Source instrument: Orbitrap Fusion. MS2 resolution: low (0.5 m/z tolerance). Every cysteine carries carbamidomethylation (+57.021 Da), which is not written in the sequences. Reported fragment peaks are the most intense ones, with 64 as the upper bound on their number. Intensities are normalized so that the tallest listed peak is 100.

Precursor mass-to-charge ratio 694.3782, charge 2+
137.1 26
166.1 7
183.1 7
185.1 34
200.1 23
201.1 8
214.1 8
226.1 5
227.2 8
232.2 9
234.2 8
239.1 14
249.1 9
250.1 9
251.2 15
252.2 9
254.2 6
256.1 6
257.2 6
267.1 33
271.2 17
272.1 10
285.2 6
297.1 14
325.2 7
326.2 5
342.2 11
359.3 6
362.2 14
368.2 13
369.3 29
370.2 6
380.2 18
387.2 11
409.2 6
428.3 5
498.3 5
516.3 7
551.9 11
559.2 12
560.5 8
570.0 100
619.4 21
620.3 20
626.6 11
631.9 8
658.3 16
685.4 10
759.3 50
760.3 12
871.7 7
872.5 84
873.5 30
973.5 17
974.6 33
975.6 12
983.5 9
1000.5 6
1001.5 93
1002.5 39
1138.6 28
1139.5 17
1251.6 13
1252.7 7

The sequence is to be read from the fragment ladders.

Precursor: m/z 694.3782; charge: 2+; neutral mass: 1386.742 Da.

Series: y; read from: C-terminus; start: water plus a proton (19.018):
y(n) 185.1: +166.1 = a gap (residues unknown)
y(n) 428.3: +243.2 = a gap that fits D + K/Q, or E + N, or G + W, or R + S (order open)
y(n) 559.2: +130.9 = M
y(n) 658.3: +99.1 = V
y(n) 759.3: +101.0 = T
y(n) 872.5: +113.2 = L/I
y(n) 1001.5: +129.0 = E
y(n) 1138.6: +137.1 = H
y(n) 1251.6: +113.0 = L/I
Spacing between the final y ion and MH+: 136.1 = a gap (residues unknown)

The b series goes from the N-terminus, and its starting value is a proton (1.007):
b(n) 387.2: +386.2 = a gap (residues unknown)
b(n) 516.3: +129.1 = E

Combined: (136.1 Da)LHELTVM(243.2 Da)(166.1 Da). These steps give only the mass of each gap. Mass does not tell L from I, so L stands for either.

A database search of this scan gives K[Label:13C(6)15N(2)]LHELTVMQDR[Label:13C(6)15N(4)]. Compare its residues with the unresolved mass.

136.1: K[Label:13C(6)15N(2)], 136.109 by calculation
243.2: QD, 243.086 by calculation
166.1: R[Label:13C(6)15N(4)], 166.109 by calculation
The peptide's calculated mass is 1386.741 Da.

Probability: 0.99
Explained peaks:
m/z 185.1: y1
m/z 232.2: b2-H2O
m/z 359.3: a3
m/z 369.3: b3-H2O
m/z 380.2: y6^2+
m/z 387.2: b3
m/z 428.3: y3
m/z 498.3: b4-H2O
m/z 516.3: b4
m/z 559.2: y4
m/z 570.0: y9^2+
m/z 626.6: y10^2+
m/z 658.3: y5
m/z 685.4: precursor-H2O^2+
m/z 759.3: y6
m/z 760.3: y6 isotope
m/z 872.5: y7
m/z 873.5: y7 isotope
m/z 983.5: y8-H2O
m/z 1001.5: y8
m/z 1002.5: y8 isotope
m/z 1138.6: y9
m/z 1139.5: y9 isotope
m/z 1251.6: y10
m/z 1252.7: y10 isotope